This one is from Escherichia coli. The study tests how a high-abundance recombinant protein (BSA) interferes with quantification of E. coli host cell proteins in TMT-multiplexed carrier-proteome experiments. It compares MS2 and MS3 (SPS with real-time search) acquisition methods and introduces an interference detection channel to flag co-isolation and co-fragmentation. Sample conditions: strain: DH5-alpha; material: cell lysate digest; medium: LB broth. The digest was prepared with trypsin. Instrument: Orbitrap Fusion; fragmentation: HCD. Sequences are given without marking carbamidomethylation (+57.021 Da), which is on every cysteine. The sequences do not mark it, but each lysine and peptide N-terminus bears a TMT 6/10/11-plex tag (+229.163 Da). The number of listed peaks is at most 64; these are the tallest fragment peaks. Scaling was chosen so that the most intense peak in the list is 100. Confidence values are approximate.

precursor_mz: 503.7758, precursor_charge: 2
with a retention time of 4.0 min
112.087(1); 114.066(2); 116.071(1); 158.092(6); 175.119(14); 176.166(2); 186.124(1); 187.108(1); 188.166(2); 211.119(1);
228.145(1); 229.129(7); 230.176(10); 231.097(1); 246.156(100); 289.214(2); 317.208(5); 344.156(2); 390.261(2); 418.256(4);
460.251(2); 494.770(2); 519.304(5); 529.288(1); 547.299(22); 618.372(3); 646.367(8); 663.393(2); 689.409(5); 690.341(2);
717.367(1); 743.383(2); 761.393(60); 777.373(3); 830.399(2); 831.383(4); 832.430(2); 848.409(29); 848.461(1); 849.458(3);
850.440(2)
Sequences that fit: {"STEVDAR": "99%"}
Molecular formula: C38[13C]4H72N11[15N]O16
Calculated monoisotopic mass: 1005.5294 Da
Explained intensity: 78%
Stretches of unproven order: none
Labelled peaks: 112.087 [imm R-NH3]; 158.092 [y1-NH3]; 175.119 [y1]; 228.145 [y2-H2O]; 229.129 [y2-NH3]; 231.097 [internal-TE]; 246.156 [y2]; 289.214 [a1]; 317.208 [b1]; 344.156 [y3-NH3]; 390.261 [a2]; 418.256 [b2]; 460.251 [y4]; 494.770 [parent-H2O++]; 519.304 [a3]; 529.288 [b3-H2O]; 547.299 [b3]; 618.372 [a4]; 646.367 [b4]; 690.341 [y6]; 743.383 [b5-H2O]; 761.393 [b5]; 832.430 [b6]